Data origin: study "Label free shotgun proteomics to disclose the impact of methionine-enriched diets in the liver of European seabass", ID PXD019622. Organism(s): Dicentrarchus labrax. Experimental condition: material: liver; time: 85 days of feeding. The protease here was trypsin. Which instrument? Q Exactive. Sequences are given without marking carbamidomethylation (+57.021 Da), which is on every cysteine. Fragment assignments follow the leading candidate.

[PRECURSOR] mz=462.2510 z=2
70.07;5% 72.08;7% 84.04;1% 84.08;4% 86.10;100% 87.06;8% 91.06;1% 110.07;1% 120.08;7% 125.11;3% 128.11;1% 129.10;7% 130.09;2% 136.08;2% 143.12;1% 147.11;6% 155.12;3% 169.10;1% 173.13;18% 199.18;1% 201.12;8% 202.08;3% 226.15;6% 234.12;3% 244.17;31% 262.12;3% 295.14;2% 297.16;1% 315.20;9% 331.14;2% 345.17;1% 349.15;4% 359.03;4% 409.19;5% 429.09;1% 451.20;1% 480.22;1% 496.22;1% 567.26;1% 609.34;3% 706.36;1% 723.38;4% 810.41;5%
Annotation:
86.10 imm(L/I)
244.17 y2
173.13 a2
315.20 y3
87.06 imm(N)
201.12 b2
120.08 imm(F)
129.10 y1-H2O
226.15 y2-H2O
147.11 y1
409.19 internal-NFF
70.07 imm(P)
810.41 y7
723.38 y6
349.15 internal-SNF
84.08 imm(K-NH3)
234.12 internal-NF-CO
609.34 y5
202.08 internal-SN
262.12 internal-NF
130.09 y1-NH3
295.14 internal-FF
331.14 internal-SNF-H2O
496.22 internal-SNFF
480.22 internal-NFFA
706.36 y6-NH3
297.16 b3-H2O
169.10 internal-AP
Peptide call: LSNFFAPK (prob. 99%)
PTMs: none
Formula: C45H66N10O11
Monoisotopic mass: 922.4913 Da
Share of listed intensity explained: 89%
Cleavages seen: 6 of 7
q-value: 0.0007
Protein: IQ motif containing GTPase activating protein 2 (iqgap2, A0A8C4IQQ0)
Position in protein: 78-85
Species: Dicentrarchus labrax
Observed mass: 922.487 Da